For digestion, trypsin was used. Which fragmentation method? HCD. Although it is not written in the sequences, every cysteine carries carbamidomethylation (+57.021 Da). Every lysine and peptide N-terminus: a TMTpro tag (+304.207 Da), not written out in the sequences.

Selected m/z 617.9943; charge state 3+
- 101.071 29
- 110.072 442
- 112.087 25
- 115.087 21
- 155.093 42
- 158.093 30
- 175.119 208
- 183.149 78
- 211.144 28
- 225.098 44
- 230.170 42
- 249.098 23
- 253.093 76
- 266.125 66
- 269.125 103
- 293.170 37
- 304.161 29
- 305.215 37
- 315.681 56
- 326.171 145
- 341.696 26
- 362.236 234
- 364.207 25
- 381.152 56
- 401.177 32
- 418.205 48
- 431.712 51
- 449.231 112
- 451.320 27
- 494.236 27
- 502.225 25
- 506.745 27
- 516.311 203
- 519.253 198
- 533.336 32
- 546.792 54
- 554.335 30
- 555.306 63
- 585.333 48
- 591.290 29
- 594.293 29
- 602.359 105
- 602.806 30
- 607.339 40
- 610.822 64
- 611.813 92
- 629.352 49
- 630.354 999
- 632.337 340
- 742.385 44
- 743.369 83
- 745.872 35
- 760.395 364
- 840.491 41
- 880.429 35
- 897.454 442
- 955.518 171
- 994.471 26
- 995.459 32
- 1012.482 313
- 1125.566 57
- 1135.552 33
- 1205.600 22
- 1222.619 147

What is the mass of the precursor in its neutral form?
1850.961 Da, calculated as (m/z − 1.00728) × 3.

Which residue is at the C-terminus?
Arginine [R].

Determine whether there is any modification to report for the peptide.
Nope.

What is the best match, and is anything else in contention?
GPGNPLDHQITNER
Certainty: 99%
Close rivals: none

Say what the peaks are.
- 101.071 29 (immonium Q)
- 110.072 442 (immonium H)
- 112.087 25 (immonium R-NH3)
- 115.087 21 (unassigned)
- 155.093 42 (unassigned)
- 158.093 30 (y(1)-NH3+)
- 175.119 208 (y(1)+)
- 183.149 78 (PL-CO internal)
- 211.144 28 (PL internal)
- 225.098 44 (DH-CO internal)
- 230.170 42 (unassigned)
- 249.098 23 (unassigned)
- 253.093 76 (DH internal)
- 266.125 66 (HQ internal)
- 269.125 103 (PGN internal)
- 293.170 37 (unassigned)
- 304.161 29 (y(2)+)
- 305.215 37 (intact tag)
- 315.681 56 (unassigned)
- 326.171 145 (PLD internal)
- 341.696 26 (unassigned)
- 362.236 234 (b(1)+)
- 364.207 25 (unassigned)
- 381.152 56 (DHQ internal)
- 401.177 32 (y(3)-NH3+)
- 418.205 48 (y(3)+)
- 431.712 51 (unassigned)
- 449.231 112 (y(7)++)
- 451.320 27 (unassigned)
- 494.236 27 (LDHQ internal)
- 502.225 25 (y(4)-NH3+)
- 506.745 27 (y(8)++)
- 516.311 203 (b(3)+)
- 519.253 198 (y(4)+)
- 533.336 32 (unassigned)
- 546.792 54 (b(8)++)
- 554.335 30 (unassigned)
- 555.306 63 (unassigned)
- 585.333 48 (unassigned)
- 591.290 29 (PLDHQ internal)
- 594.293 29 (PGNPLD internal)
- 602.359 105 (a(4)+)
- 602.806 30 (y(10)-H2O++)
- 607.339 40 (unassigned)
- 610.822 64 (b(9)++)
- 611.813 92 (y(10)++)
- 629.352 49 (unassigned)
- 630.354 999 (b(4)+)
- 632.337 340 (y(5)+)
- 742.385 44 (y(6)-H2O+)
- 743.369 83 (y(6)-NH3+)
- 745.872 35 (y(13)++)
- 760.395 364 (y(6)+)
- 840.491 41 (b(6)+)
- 880.429 35 (y(7)-NH3+)
- 897.454 442 (y(7)+)
- 955.518 171 (b(7)+)
- 994.471 26 (y(8)-H2O+)
- 995.459 32 (y(8)-NH3+)
- 1012.482 313 (y(8)+)
- 1125.566 57 (y(9)+)
- 1135.552 33 (unassigned)
- 1205.600 22 (y(10)-NH3+)
- 1222.619 147 (y(10)+)

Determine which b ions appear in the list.
b1, b3, b4, b6, b7, b8 and b9.

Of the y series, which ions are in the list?
y1, y2, y3, y4, y5, y6, y7, y8, y9, y10 and y13.

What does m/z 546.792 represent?
m/z 546.792 represents b(8)++, namely the first 8 residues (GPGNPLDH), charge 2+.